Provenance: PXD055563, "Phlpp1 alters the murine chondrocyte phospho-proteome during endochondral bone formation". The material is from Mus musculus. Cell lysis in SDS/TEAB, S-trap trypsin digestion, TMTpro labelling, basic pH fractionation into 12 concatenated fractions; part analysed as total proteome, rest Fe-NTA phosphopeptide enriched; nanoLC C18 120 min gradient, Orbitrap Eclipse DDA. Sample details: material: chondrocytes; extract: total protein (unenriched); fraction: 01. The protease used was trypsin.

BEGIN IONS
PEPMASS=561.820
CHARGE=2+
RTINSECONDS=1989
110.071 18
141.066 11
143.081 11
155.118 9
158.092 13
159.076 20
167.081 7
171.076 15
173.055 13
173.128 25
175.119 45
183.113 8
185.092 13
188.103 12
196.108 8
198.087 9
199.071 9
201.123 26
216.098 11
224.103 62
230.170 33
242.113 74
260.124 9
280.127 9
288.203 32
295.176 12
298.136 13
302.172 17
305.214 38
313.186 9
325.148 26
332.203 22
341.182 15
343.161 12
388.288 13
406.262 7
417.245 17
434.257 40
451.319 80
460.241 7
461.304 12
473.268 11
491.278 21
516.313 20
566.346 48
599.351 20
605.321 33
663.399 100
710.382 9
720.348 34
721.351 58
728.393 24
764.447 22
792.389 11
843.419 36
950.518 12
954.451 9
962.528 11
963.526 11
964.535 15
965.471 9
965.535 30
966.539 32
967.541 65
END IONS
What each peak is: 141.066 is b2-H2O; 159.076 is b2; 242.113 is b3-H2O; 260.124 is b3; 302.172 is int TTV; 305.214 is intact tag; 341.182 is b4-H2O; 451.319 is y1; 460.241 is b5; 566.346 is y2; 663.399 is y3; 764.447 is y4
Match: GTTVTPDK(tmtpro)
Confidence: 99%
Mods: a TMTpro tag on K8 | Theoretical neutral mass: 1121.6253 Da | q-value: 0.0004 | Residues the ladder does not order: G1-T2